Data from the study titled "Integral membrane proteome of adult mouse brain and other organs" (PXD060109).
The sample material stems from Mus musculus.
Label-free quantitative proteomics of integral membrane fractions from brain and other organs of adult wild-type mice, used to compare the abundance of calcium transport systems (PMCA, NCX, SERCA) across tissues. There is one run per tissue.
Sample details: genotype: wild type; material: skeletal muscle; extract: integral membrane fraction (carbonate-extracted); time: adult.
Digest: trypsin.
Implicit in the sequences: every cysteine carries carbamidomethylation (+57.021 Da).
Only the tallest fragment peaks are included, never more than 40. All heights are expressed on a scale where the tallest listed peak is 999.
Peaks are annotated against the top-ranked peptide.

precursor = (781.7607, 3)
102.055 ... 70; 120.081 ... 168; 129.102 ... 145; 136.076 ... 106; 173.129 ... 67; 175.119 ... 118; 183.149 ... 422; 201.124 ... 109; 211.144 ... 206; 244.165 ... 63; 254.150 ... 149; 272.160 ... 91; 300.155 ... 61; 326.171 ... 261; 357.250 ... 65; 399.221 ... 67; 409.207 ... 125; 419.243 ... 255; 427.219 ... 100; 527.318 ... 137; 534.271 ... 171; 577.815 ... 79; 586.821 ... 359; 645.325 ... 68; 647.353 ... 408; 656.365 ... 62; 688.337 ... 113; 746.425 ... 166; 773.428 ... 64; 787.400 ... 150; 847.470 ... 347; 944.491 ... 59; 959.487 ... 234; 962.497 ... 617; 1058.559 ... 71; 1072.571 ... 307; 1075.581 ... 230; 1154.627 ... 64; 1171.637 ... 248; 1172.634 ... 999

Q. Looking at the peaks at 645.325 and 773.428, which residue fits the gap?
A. The interval measures 128.103 and matches lysine (K), residue mass 128.095.

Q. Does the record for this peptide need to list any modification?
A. No, none.

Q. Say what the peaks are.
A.
175.119 → y1 +R
419.243 → y3 +ML
534.271 → y4 +D
647.353 → y5 +L
746.425 → y6 +V
847.470 → y7 +T
962.497 → y8 +D
1075.581 → y9 +L
1172.634 → y10 +P
586.821 → y10^2+
201.124 → b2 +LS
272.160 → b3 +A
645.325 → b6 +IME
773.428 → b7 +K
959.487 → b9 +GE
1072.571 → b10 +L
1171.637 → b11 +V
944.491 → y8-18
1058.559 → y9-17
254.150 → b3-18
577.815 → b11-17^2+
173.129 → a2
244.165 → a3
183.149 → internal PL-28
211.144 → internal PL
300.155 → internal GEL
326.171 → internal PLD
399.221 → internal GELV
427.219 → internal PLDT
102.055 → imm(E)

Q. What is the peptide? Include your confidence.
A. LSAIMEKGELVPLDTVLDMLR, 99%

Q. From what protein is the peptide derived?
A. Adenylate kinase isoenzyme 1 (Ak1, Q9R0Y5), residues 57 to 77.

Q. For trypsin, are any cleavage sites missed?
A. The peptide has 1, after K7.

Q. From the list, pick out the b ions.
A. b2, b3, b6, b7, b9, b10 and b11.